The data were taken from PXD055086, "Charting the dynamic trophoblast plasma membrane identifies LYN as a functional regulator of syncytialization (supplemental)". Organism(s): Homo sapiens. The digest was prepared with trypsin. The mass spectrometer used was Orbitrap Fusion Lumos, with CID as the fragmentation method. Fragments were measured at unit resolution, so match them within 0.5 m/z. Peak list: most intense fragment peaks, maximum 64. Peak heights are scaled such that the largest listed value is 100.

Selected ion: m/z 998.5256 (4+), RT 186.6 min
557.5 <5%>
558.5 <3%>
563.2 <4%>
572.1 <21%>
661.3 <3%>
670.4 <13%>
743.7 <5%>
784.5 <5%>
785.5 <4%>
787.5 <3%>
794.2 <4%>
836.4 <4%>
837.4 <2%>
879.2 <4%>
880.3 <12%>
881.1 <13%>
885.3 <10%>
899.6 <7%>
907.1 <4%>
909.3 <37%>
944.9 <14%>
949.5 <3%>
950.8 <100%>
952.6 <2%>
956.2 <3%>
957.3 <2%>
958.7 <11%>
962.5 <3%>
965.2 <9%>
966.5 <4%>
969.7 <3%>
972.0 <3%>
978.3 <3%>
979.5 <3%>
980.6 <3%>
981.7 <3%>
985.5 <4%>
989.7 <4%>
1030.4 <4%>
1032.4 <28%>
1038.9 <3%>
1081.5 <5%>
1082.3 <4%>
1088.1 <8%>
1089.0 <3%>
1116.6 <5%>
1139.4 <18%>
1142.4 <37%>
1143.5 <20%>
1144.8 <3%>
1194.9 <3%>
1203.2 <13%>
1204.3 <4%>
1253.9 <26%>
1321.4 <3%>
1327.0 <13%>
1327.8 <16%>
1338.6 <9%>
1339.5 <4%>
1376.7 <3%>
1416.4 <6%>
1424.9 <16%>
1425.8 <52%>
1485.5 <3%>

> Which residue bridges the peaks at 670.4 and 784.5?
Difference 114.1, in line with asparagine (N) (residue mass 114.0).

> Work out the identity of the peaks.
836.4: y5, 880.3: y14^2, 909.3: y15^2 +G, 958.7: y16^2 +V, 1032.4: y17^2 +F, 1081.5: y18^2 +V, 1139.4: y19^2 +D, 1203.2: y20^2 +Q, 1253.9: y21^2 +T, 1327.0: y22^2 +F, 885.3: y22^3, 1376.7: y23^2 +V, 1424.9: y24^2 +P, 950.8: y24^3, 670.4: b4, 784.5: b5 +N, 899.6: b6 +D, 1142.4: b8 +NE, 965.2: b15^2, 1088.1: b17^2 +FV, 1116.6: b18^2 +G, 1338.6: b10 or b22^2, 837.4: y5 iso1, 1143.5: b8 iso1

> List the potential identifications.
[TMT6plex]-VLDINDNEPVFTQDVFVGSVEELSAAHTLVM[Oxidation]K[TMT6plex] (very high)

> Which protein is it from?
Desmoglein-2 (DSG2, Q14126), residues 149 to 180.

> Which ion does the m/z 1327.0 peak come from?
m/z 1327.0 is due to y22^2, that is, the last 22 residues (FTQDVFVGSVEELSAAHTLVMK), charge 2+.

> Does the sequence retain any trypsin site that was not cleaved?
None were missed.

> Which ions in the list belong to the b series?
b4, b5, b6, b8, b15, b17 and b18.